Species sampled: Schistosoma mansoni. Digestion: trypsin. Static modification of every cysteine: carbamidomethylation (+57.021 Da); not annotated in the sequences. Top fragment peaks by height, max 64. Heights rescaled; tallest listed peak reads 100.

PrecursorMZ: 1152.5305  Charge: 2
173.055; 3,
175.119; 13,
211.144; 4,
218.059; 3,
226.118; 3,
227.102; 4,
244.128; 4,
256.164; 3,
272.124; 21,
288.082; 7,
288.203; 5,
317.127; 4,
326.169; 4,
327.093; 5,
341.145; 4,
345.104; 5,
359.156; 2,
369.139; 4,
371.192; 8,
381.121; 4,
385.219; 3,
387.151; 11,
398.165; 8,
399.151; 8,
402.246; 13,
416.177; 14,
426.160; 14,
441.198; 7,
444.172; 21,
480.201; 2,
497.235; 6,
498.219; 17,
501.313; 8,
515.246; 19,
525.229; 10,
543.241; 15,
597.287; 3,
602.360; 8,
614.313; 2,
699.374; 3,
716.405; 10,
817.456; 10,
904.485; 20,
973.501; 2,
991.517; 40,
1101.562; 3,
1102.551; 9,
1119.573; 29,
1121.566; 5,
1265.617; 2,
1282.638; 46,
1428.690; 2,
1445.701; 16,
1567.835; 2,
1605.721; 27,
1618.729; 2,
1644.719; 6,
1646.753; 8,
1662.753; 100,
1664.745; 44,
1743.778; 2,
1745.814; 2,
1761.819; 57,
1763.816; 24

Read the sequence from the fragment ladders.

At charge 2+, a precursor m/z of 1152.5305 gives a neutral mass of 2303.046 Da.

y series, C-terminal residue first, counted from water plus a proton (19.018):
y1 175.119: +156.101 = R
y2 288.203: +113.084 = L/I
y3 402.246: +114.043 = N
y4 501.313: +99.067 = V
y5 602.360: +101.047 = T
y6 716.405: +114.045 = N
y7 817.456: +101.051 = T
y8 904.485: +87.029 = S
y9 991.517: +87.032 = S
y10 1119.573: +128.056 = Q
y11 1282.638: +163.065 = Y
y12 1445.701: +163.063 = Y
y13 1605.721: +160.020 = C(+57.02)
y14 1662.753: +57.032 = G
y15 1761.819: +99.066 = V
MH+ minus the last y ion: 542.23 = a gap (residues unknown)

With a proton (1.007) as the starting point, the b ladder from the N-terminus reads:
b? 272.124: +271.117 = perhaps D + R (order unknown)
b? 387.151: +115.027 = D
b? 444.172: +57.021 = G
b? 543.241: +99.069 = V

Result: {271.117}DGVVGCYYQSSTNTVNLR, incomplete where a mass is shown. L stands for leucine or isoleucine, which have the same mass.

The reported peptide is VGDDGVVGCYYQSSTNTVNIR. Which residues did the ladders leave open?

Gap 271.117 -> VGD (271.117)
Peptide mass: 2303.049 Da (calculated).

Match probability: 0.99
Peak identities:
- internal GD, 173.055
- y(1), 175.119
- internal GC, 218.059
- a(3), 244.128
- internal GVV, 256.164
- b(3), 272.124
- internal GDD, 288.082
- y(2), 288.203
- internal VGC, 317.127
- internal GDDG, 345.104
- a(4), 359.156
- b(4)-H2O, 369.139
- internal DGVV, 371.192
- internal GCY, 381.121
- y(3)-NH3, 385.219
- b(4), 387.151
- y(3), 402.246
- a(5), 416.177
- b(5)-H2O, 426.160
- b(5), 444.172
- y(4), 501.313
- a(6), 515.246
- b(6)-H2O, 525.229
- b(6), 543.241
- y(5), 602.360
- y(6)-NH3, 699.374
- y(6), 716.405
- y(7), 817.456
- y(8), 904.485
- y(9)-H2O, 973.501
- y(9), 991.517
- y(10)-H2O, 1101.562
- y(10)-NH3, 1102.551
- y(10), 1119.573
- y(11)-NH3, 1265.617
- y(11), 1282.638
- y(12), 1445.701
- y(13), 1605.721
- y(14), 1662.753
- y(15), 1761.819